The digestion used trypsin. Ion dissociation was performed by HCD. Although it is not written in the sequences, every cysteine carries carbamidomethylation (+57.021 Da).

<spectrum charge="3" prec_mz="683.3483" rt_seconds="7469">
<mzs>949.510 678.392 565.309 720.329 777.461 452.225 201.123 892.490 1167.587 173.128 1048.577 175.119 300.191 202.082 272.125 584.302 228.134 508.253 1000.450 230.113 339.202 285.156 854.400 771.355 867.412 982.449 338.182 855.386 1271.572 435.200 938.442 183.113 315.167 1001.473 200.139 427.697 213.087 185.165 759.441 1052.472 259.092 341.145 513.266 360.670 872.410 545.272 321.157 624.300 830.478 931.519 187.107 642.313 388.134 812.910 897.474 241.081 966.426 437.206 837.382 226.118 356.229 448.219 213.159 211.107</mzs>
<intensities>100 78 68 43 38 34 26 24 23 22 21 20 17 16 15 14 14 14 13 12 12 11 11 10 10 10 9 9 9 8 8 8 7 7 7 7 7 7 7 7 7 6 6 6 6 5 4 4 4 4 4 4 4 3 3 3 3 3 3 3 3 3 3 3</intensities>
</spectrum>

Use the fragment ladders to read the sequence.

The uncharged mass of the precursor at m/z 683.3483 (3+) is 2047.023 Da.

Reading the y ions from the C-terminus, with water plus a proton (19.018) as the start:
y1 175.119: +156.101 = R
y2 338.182: +163.063 = Y
y3 452.225: +114.043 = N
y4 565.309: +113.084 = L/I
y5 678.392: +113.083 = L/I
y6 777.461: +99.069 = V
y7 892.490: +115.029 = D
y8 949.510: +57.020 = G
y9 1048.577: +99.067 = V
Subtract the last y ion from the whole peptide (MH+): 999.45 = residues left unassigned

b ions read from the N-terminal end; the starting point is a proton (1.007):
b2 228.134: +227.127 = a gap, perhaps A + R, or L/I + N, or Q + V
b3 285.156: +57.022 = G
b5 513.266: +228.110 = a gap, perhaps D + L/I, or E + V, or M + P
b6 642.313: +129.047 = E
b7 771.355: +129.042 = E
b9 1000.450: +229.095 = a gap, perhaps Q + T
b 1271.572: +271.122 = a gap, perhaps D + R

These steps get as far as <gap 227.127>G<gap 228.110>EE<gap 229.095>VGDVLLNYR, leaving the gaps open. I and L are not distinguished.

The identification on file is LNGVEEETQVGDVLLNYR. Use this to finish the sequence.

The gap of 227.127 is LN, calculated 227.127.
The gap of 228.110 is VE, calculated 228.111.
The gap of 229.095 is TQ, calculated 229.106.
Calculated mass 2047.022 Da; observed 2047.023 Da.

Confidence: high
Peak identities:
949.51 → y8
678.39 → y5
565.31 → y4
777.46 → y6
452.23 → y3
892.49 → y7
1048.58 → y9
175.12 → y1
272.13 → int VGD
228.13 → b2
1000.45 → b9
230.11 → int TQ
285.16 → b3
771.36 → b7
982.45 → b9-H2O
338.18 → y2
1271.57 → b12
435.20 → y3-NH3
200.14 → a2
185.17 → int VL-CO
259.09 → int EE
513.27 → b5
321.16 → y2-NH3
624.30 → b6-H2O
642.31 → b6
388.13 → int EEE
241.08 → int EE-H2O
213.16 → int VL
211.11 → b2-NH3